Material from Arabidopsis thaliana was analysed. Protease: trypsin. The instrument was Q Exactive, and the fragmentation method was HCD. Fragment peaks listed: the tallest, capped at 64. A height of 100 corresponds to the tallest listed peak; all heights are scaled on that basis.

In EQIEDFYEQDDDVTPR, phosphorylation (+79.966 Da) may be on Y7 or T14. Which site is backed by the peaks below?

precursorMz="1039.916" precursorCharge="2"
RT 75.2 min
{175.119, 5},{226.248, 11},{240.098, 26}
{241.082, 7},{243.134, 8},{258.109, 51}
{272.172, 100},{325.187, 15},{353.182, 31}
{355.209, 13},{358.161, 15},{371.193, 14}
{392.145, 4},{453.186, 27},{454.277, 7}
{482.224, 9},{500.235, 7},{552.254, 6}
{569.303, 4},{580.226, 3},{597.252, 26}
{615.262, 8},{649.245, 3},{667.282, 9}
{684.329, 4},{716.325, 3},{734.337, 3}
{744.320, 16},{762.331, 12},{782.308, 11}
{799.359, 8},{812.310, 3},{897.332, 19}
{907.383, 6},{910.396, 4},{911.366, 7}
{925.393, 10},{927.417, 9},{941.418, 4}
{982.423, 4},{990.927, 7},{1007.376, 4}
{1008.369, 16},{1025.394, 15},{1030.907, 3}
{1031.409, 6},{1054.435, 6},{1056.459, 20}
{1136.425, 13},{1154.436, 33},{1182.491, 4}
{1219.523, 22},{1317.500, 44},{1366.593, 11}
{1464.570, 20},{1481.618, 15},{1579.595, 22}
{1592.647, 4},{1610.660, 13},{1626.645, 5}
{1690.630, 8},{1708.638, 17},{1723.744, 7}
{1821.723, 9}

T14 bears the modification, and the peptide is EQIEDFYEQDDDVT(+79.97)PR. y3 at 453.186, y7 at 897.332 and y9 at 1154.436 will fit T14 but will not fit Y7.

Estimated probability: 99%
Ion assignments: 175.119 y1 +R, 272.172 y2 +P, 453.186 y3 +T(+79.97), 552.254 y4 +V, 667.282 y5 +D, 782.308 y6 +D, 897.332 y7 +D, 1025.394 y8 +Q, 1154.436 y9 +E, 1317.500 y10 +Y, 1464.570 y11 +F, 1579.595 y12 +D, 1708.638 y13 +E, 1821.723 y14 +I, 911.366 y14²⁺, 258.109 b2 +EQ, 371.193 b3 +I, 500.235 b4 +E, 615.262 b5 +D, 762.331 b6 +F, 925.393 b7 +Y, 1054.435 b8 +E, 1182.491 b9 +Q, 1626.645 b13, 355.209 y3-H3PO4, 454.277 y4-H3PO4, 569.303 y5-H3PO4, 684.329 y6-H3PO4, 799.359 y7-H3PO4, 927.417 y8-H3PO4, 1007.376 y8-H2O, 1008.369 y8-NH3, 1056.459 y9-H3PO4, 1136.425 y9-H2O, 1219.523 y10-H3PO4, 1366.593 y11-H3PO4, 1481.618 y12-H3PO4, 1610.660 y13-H3PO4, 1690.630 y13-H2O, 1723.744 y14-H3PO4, 240.098 b2-H2O, 241.082 b2-NH3, 353.182 b3-H2O, 482.224 b4-H2O, 597.252 b5-H2O, 744.320 b6-H2O, 907.383 b7-H2O, 734.337 a6, 990.927 p-H3PO4²⁺, 1030.907 p-H2O²⁺, 1031.409 p-NH3²⁺, 243.134 int IE, 358.161 int IED, 392.145 int EDF